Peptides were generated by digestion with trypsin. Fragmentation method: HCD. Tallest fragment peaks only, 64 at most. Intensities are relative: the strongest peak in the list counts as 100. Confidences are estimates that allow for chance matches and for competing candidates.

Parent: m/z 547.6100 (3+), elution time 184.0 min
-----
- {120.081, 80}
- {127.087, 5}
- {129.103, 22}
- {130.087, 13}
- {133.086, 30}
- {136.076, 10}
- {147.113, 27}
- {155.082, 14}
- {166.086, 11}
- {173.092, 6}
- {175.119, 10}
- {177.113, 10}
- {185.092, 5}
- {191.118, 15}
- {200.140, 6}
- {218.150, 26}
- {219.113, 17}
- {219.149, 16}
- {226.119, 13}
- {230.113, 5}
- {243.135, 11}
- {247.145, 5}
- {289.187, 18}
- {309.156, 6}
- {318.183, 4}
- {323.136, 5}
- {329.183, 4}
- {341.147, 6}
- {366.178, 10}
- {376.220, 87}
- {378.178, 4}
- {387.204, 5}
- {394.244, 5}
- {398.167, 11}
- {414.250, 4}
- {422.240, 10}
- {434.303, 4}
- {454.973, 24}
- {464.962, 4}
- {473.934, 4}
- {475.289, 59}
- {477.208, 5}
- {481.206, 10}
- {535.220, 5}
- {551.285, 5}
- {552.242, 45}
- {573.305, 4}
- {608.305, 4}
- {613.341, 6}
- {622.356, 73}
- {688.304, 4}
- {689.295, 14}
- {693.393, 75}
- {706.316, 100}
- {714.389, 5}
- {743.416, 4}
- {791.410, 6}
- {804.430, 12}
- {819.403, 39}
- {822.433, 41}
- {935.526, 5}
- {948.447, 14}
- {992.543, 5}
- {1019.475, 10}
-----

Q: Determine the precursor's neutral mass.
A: From (m/z − 1.00728) × 3 we get 1639.808 Da.

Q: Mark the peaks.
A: {"120.081": "Imm-F", "127.087": "int GP-CO", "129.103": "y1-H2O+", "130.087": "y1-NH3+", "147.113": "y1+", "155.082": "int GP", "185.092": "a2+", "191.118": "int AF-CO", "200.140": "y2-H2O+", "218.150": "y2+", "219.113": "int AF", "219.149": "int FV-CO", "226.119": "int PQ", "230.113": "int SAA", "243.135": "int LE", "247.145": "int FV", "289.187": "y3+", "309.156": "int GPGP", "318.183": "int AFV", "323.136": "b3-H2O+", "329.183": "int VSAA", "341.147": "b3+", "376.220": "y4+", "398.167": "b4+", "422.240": "int PGPGL", "475.289": "y5+", "477.208": "b5-H2O+", "535.220": "b6-NH3+", "551.285": "int PGPGLE", "552.242": "b6+", "622.356": "y6+", "688.304": "b8-H2O+", "689.295": "b8-NH3+", "693.393": "y7+", "706.316": "b8+", "791.410": "a9+", "804.430": "y8-H2O+", "819.403": "b9+", "822.433": "y8+", "935.526": "y9+", "948.447": "b10+", "992.543": "y10+", "1019.475": "b11+"}

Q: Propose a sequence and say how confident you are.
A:
  DPQGPGPGLEAFVSAAK, probability 85%
  none of these, probability 15%

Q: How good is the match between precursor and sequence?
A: That is an error of -7.6 ppm, since the calculated m/z is 547.6141.

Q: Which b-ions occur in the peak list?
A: b3, b4, b6, b8, b9, b10 and b11.